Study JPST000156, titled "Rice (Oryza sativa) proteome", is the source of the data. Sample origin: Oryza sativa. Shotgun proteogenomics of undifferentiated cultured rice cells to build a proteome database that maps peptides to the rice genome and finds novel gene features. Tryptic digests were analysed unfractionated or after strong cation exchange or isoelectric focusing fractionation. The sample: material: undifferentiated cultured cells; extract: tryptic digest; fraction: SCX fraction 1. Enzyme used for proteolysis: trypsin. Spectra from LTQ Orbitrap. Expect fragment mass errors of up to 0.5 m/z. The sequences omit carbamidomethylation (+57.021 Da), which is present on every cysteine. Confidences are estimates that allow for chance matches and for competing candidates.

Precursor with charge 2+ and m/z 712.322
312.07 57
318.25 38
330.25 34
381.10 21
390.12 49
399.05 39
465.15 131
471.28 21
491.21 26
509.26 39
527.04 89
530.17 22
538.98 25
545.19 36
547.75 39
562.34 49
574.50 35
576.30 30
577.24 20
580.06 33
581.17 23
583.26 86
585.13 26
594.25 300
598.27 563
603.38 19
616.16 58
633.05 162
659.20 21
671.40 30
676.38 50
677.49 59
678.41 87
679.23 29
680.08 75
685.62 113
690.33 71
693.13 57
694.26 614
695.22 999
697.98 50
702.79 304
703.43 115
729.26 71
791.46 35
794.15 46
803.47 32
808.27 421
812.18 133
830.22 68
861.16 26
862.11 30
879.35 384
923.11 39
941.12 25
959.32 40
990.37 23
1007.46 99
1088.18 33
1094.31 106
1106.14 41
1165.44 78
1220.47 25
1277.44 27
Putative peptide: EEASQALTEM[+15.9949]NGK - very high, 99%
PTMs: oxidation on M10
Molecular formula: C56H94N16O25S
Bonds covered: 10 of 12
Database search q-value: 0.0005
Observed mass: 1422.629 Da
Residues the ladder does not order: G12-K13
Marked peaks: 312.07 b3-H2O, 318.25 y3, 399.05 b4-H2O, 465.15 y4, 527.04 b5-H2O, 545.19 b5, 547.75 y10++, 583.26 y11++, 594.25 y5, 616.16 b6, 695.22 y6, 703.43 precursor-H2O++, 729.26 b7, 808.27 y7, 812.18 b8-H2O, 830.22 b8, 879.35 y8, 959.32 b9, 990.37 y9-NH3, 1007.46 y9, 1094.31 y10, 1165.44 y11, 1220.47 b11